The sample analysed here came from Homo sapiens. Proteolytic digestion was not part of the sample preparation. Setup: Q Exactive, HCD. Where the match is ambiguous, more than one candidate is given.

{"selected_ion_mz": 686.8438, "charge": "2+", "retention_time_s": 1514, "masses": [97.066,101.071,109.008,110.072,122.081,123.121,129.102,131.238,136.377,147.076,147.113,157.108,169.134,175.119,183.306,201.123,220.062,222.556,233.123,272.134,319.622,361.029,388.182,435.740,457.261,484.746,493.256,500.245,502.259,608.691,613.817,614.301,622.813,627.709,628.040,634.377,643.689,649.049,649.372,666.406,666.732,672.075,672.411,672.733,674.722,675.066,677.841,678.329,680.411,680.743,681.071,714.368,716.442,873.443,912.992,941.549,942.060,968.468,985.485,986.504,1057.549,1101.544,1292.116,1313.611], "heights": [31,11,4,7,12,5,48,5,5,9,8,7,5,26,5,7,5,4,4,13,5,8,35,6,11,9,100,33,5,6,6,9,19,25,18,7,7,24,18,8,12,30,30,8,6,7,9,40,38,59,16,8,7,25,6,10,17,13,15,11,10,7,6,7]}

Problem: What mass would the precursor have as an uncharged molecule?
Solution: Mass (neutral) 1371.673 Da, computed as (m/z − 1.00728) × 2.

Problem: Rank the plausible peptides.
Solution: RDIDTLRDPGSQ
Match confidence: 95%

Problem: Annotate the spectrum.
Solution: imm. Q at 101.071, y1 at 147.076, b2 at 272.134, y4 at 388.182, b7^2 at 435.740, b8-NH3^2 at 484.746, b8^2 at 493.256, b4 at 500.245, b11^2 at 613.817, p-H2O^2 at 677.841, p-NH3^2 at 678.329, b6 at 714.368, y8 at 873.443, b8-NH3 at 968.468, y10 at 1101.544

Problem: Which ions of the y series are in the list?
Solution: y1, y4, y8 and y10.

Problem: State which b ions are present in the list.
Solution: b2, b4, b6, b7, b8 and b11.

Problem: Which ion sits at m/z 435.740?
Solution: The peak at m/z 435.740 comes from b7^2, that is, the first 7 residues (RDIDTLR), charge 2+.